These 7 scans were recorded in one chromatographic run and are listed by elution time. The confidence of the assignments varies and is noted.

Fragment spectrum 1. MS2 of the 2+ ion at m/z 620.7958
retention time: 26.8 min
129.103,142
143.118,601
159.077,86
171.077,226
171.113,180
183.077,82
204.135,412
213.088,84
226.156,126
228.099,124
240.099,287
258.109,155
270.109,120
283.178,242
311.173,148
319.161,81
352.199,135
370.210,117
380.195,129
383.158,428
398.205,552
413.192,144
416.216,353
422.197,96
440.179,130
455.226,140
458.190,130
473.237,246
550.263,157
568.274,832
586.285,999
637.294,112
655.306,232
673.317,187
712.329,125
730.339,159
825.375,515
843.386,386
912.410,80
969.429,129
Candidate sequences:
1) Q(deam)AKQESTEYR 30%
Precursor neutral mass: 1239.577 Da
Assignments: {"183.077": "b_2-18", "311.173": "b_3-18", "473.237": "internal KQES", "550.263": "y_4-18", "568.274": "y_4", "586.285": "b_5", "637.294": "y_5-18", "655.306": "y_5", "673.317": "b_6", "912.410": "y_7"}

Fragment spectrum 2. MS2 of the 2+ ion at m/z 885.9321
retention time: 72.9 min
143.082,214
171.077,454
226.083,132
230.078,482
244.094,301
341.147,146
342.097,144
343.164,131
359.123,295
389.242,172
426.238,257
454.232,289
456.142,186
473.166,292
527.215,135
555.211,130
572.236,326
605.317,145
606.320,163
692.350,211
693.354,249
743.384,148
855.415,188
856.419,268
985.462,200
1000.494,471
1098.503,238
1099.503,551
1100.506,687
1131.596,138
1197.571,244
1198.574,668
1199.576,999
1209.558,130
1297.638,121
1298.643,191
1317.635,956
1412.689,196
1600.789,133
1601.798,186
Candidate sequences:
1) GP(ox)P(ox)GLP(ox)GFP(ox)GSP(ox)GPMGIR 35%
Precursor neutral mass: 1769.850 Da
Assignments: {"143.082": "a_2", "171.077": "b_2", "341.147": "b_4", "426.238": "a_5", "454.232": "b_5", "743.384": "y_7", "1000.494": "y_10", "1317.635": "y_13", "1600.789": "y_16", "1601.798": "y_16 isotope"}

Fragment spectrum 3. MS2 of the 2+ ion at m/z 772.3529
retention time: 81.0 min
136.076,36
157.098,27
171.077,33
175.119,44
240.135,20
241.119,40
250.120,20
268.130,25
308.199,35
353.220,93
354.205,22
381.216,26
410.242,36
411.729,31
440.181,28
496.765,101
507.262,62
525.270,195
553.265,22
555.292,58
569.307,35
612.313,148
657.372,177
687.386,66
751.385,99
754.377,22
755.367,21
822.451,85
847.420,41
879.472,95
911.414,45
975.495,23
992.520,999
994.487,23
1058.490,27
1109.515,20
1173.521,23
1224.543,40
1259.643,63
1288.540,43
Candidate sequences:
1) VGVN(deam)DFC(cam)PM(ox)GFGVK 65%
2) VGVN(deam)DFC(cam)P(ox)MGFGVK 25%
Precursor neutral mass: 1542.691 Da
Assignments, assuming the first: {"157.098": "b_2", "687.386": "y_7-64", "751.385": "y_7", "847.420": "y_8-64", "911.414": "y_8", "994.487": "y_9-64", "1058.490": "y_9", "1109.515": "y_10-64", "1173.521": "y_10", "1224.543": "y_11-64", "1288.540": "y_11"}

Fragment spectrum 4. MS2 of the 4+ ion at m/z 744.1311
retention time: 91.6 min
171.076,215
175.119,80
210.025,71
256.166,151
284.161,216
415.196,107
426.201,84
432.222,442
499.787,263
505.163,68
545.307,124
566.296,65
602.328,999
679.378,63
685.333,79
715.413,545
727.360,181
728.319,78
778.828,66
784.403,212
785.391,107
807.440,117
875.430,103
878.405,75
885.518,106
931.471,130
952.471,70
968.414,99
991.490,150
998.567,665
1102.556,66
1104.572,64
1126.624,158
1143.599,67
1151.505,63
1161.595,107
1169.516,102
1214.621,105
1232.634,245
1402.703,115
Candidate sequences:
1) GP(ox)SGEAGTAGPP(ox)GTP(ox)GPQGLLGAP(ox)GILGLP(ox)GSR 20%
2) GPSGEAGTAGP(ox)P(ox)GTP(ox)GPQGLLGAP(ox)GILGLP(ox)GSR 15%
Precursor neutral mass: 2972.495 Da
Assignments, assuming the first: {"171.076": "b_2", "175.119": "y_1", "284.161": "internal P(ox)GI", "415.196": "y_4-17", "432.222": "y_4", "499.787": "y_10^2", "545.307": "y_5", "566.296": "internal P(ox)GPQGL", "602.328": "y_6", "715.413": "y_7", "885.518": "y_9", "998.567": "y_10", "1126.624": "y_12", "1151.505": "b_14-18", "1169.516": "b_14"}

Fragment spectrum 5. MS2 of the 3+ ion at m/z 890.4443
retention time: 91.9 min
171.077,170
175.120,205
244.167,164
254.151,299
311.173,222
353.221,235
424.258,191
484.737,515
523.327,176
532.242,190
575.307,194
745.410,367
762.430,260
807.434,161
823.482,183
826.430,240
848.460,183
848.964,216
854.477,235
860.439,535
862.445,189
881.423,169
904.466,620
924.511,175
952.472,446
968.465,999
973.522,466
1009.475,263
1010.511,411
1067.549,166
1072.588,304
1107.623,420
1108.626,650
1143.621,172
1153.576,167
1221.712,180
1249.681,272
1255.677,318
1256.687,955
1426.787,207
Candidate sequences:
1) VSQAESHAAQLNDSSAVLDGILDEAK at M+1 90%
Molecular formula: C111H182N32O44
Monoisotopic mass: 2667.2988 Da
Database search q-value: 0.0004
Precursor neutral mass: 2668.311 Da (M+1 peak)
Assignments: {"575.307": "y_5", "745.410": "y_7", "860.439": "y_8", "881.423": "b_9", "973.522": "y_9", "1009.475": "b_10", "1072.588": "y_10", "1143.621": "y_11"}

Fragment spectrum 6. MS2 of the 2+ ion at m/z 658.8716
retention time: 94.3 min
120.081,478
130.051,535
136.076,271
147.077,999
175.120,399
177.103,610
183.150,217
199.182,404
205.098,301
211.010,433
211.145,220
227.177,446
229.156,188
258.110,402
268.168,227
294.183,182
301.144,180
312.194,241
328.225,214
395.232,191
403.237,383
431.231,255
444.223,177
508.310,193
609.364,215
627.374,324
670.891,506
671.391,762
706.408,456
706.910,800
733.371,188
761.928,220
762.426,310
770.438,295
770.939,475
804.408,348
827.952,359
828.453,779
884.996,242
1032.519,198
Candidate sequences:
1) LLTPITTLTSEQ 55%
Precursor neutral mass: 1315.729 Da
Assignments: {"130.051": "y_1-17", "147.077": "y_1", "199.182": "a_2", "227.177": "b_2", "258.110": "y_2-18", "294.183": "internal LTP-18", "312.194": "internal LTP", "328.225": "b_3", "627.374": "internal PITTLT"}

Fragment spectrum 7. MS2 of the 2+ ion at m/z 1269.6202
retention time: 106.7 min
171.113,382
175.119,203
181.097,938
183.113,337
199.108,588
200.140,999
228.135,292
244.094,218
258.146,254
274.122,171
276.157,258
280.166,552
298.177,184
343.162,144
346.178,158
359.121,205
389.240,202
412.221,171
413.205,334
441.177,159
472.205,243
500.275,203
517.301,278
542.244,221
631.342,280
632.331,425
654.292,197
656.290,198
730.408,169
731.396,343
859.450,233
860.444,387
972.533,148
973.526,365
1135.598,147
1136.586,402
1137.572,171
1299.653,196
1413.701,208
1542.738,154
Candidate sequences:
1) NIPTVN(deam)ENLENYYLEVN(deam)QLEK 50%
2) NIPTVNEN(deam)LENYYLEVN(deam)QLEK 40%
Precursor neutral mass: 2537.226 Da
Assignments, assuming the first: {"171.113": "internal PT-28", "181.097": "internal PT-18", "199.108": "internal PT", "200.140": "a_2", "228.135": "b_2", "244.094": "internal EN", "258.146": "y_2-18", "276.157": "y_2", "280.166": "internal PTV-18", "298.177": "internal PTV", "343.162": "internal VN(deam)Q", "359.121": "internal N(deam)EN", "389.240": "y_3", "413.205": "internal PTVN(deam)", "441.177": "internal NYY", "472.205": "internal N(deam)ENL", "500.275": "y_4-17", "517.301": "y_4", "632.331": "y_5", "656.290": "internal PTVN(deam)EN", "731.396": "y_6", "860.444": "y_7", "973.526": "y_8", "1136.586": "y_9", "1299.653": "y_10", "1413.701": "y_11", "1542.738": "y_12"}

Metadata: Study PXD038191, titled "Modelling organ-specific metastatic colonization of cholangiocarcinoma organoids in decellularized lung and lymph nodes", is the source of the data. Derived from Homo sapiens. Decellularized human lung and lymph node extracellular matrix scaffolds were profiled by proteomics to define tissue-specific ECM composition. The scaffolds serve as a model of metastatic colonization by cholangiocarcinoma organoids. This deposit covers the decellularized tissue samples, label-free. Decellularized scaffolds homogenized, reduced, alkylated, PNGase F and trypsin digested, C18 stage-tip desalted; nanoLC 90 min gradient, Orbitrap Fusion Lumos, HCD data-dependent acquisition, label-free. The sample: material: decellularized lung tissue. The enzyme used for digestion was trypsin. Spectra were acquired by HCD fragmentation; the instrument was Orbitrap Fusion Lumos.